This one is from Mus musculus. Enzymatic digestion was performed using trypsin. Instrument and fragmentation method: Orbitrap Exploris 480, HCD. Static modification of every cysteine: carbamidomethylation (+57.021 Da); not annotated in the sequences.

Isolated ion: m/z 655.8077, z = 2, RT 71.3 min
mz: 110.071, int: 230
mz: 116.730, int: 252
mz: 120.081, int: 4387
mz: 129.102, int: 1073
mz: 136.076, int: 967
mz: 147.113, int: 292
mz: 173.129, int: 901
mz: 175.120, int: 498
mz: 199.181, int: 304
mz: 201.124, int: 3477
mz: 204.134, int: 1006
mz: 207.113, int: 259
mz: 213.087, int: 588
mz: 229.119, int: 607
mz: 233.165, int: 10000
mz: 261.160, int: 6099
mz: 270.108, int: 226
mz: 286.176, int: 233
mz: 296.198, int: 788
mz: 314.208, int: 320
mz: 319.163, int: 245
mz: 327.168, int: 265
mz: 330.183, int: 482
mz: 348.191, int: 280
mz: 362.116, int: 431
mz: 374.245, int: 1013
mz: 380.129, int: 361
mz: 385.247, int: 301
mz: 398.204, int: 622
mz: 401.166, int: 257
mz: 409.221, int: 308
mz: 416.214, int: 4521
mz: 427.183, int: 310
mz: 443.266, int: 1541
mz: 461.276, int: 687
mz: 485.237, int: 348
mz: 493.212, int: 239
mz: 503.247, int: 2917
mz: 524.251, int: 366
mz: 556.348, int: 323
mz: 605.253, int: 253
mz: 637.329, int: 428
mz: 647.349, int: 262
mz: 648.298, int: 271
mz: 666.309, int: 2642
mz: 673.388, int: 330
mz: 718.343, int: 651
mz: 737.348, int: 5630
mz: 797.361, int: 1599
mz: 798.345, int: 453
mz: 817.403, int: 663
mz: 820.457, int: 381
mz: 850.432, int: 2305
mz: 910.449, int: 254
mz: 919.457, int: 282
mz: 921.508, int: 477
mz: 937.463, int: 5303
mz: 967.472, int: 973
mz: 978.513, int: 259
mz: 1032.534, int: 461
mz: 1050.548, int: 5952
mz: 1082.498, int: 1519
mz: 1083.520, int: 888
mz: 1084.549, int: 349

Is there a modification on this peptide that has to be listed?
No, none.

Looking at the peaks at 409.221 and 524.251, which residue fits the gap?
A residue mass of 115.027, that of aspartate (D), matches the observed gap of 115.030.

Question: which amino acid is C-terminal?
Arginine [R].

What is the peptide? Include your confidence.
  DIDGLCLDFSR (0.99)

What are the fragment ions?
120.081	Imm-F
175.120	y(1)
201.124	a(2)
229.119	b(2)
401.166	b(4)
409.221	y(3)
524.251	y(4)
637.329	y(5)
797.361	y(6)
910.449	y(7)
967.472	y(8)
1082.498	y(9)
Apparently also in the isolation window: FILSIAYSPDGK, 2+, precursor 655.85. Ions: y(1) 147.113, y(2) 204.134, b(2) 261.160, y(3) 319.163, b(3) 374.245, y(4) 416.214, b(4) 461.276, y(5) 503.247, y(6) 666.309, y(7) 737.348, y(8) 850.432, y(9) 937.463, y(10) 1050.548